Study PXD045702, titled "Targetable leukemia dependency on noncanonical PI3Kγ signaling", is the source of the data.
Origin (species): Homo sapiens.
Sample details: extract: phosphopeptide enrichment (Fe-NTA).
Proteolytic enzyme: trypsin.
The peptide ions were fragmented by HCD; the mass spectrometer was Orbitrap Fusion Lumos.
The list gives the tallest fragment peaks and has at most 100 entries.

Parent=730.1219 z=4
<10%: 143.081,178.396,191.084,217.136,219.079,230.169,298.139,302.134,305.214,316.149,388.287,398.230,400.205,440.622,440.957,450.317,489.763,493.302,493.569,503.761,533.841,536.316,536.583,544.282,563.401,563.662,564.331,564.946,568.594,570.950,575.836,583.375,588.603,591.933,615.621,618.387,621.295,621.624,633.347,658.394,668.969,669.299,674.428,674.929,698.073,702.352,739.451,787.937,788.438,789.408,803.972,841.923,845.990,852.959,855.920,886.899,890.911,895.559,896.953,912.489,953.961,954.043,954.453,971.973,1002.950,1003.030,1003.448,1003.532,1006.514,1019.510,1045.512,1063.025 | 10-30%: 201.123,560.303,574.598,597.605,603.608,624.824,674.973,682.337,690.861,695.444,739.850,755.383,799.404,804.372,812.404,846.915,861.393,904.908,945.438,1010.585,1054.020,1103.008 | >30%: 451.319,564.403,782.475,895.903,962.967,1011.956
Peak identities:
191.08: int. SM-CO
201.12: int. IS
219.08: int. SM
298.14: int. DIS-H2O
302.13: int. SVD
305.21: cleaved tag
316.15: int. DIS
398.23: b4-H3PO4^2+
451.32: y1
493.57: b9^3+
503.76: b5^2+
536.58: b10^3+
560.30: b6^2+
564.40: y2
574.60: b11^3+
575.84: b7-H3PO4^2+
603.61: b12^3+
624.82: b7^2+
633.35: b8-H3PO4^2+
658.39: b3-H3PO4
674.97: b14^3+
682.34: b8^2+
690.86: b9-H3PO4^2+
695.44: y3
739.85: b9^2+
755.38: b10-H3PO4^2+
782.48: y4
804.37: b10^2+
812.40: b11-H3PO4^2+
855.92: b12-H3PO4^2+
861.39: b11^2+
895.56: y5
895.90: b12-H2O^2+
904.91: b12^2+
945.44: b13-H2O^2+
962.97: b14-H3PO4^2+
1002.95: b14-H2O^2+
1003.45: b14-NH3^2+
1006.51: b5
1010.59: y6
1011.96: b14^2+
1019.51: b15-H3PO4^2+
1063.03: b16-H3PO4^2+
1103.01: b16-H2O^2+
Assignment: [+304.2071]-QRS[+79.9663]HILEDDENSVDISMLK[+304.2071]
P(correct): 99%
Modifications: a TMTpro tag on the N-terminus, phosphorylation on S3 and a TMTpro tag on K19 | Elemental formula: C108[13C]14H204N29[15N]4O44PS | Calculated monoisotopic mass: 2916.4549 Da | Mass error: +1.2 ppm | Share of listed intensity explained: 73% | Bond coverage: 14 of 18 | Source protein: WD repeat and HMG-box DNA-binding protein 1 (WDHD1, O75717) | Protein positions: 372-390 | Stretches of unproven order: Q1-I5